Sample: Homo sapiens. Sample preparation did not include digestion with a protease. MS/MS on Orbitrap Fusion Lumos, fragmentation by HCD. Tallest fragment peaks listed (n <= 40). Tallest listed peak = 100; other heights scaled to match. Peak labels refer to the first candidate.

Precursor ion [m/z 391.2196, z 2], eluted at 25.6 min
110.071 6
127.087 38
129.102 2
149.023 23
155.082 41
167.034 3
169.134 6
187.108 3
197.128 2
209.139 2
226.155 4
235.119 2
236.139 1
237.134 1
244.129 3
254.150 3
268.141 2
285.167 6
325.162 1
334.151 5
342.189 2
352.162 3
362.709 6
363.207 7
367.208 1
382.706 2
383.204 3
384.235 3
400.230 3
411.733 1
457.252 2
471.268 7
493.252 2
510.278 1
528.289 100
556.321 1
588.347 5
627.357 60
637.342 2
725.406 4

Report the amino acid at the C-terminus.
Alanine (A).

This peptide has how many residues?
A total of 9 residues.

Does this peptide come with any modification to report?
No modifications to list.

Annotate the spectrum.
187.108 [y2]; 244.129 [y3]; 400.230 [y4]; 471.268 [y5]; 236.139 [y5(2+)]; 528.289 [y6]; 627.357 [y7]; 362.709 [y8(2+)]; 155.082 [b2]; 254.150 [b3]; 383.204 [y4-NH3]; 127.087 [a2]; 226.155 [a3]; 382.706 [p-NH3(2+)]; 169.134 [internal PV-CO]; 197.128 [internal PV]; 285.167 [internal GAR]; 342.189 [internal GARG]; 384.235 [internal VGAR]

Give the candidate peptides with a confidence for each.
GPVGARGPA
Confidence: 0.99
Competing matches: none close

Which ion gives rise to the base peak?
At m/z 528.289 the ion is y6, which denotes the last 6 residues (GARGPA), charge 1+.

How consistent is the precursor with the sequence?
The calculated value is m/z 391.2194, and the resulting error is +0.5 ppm.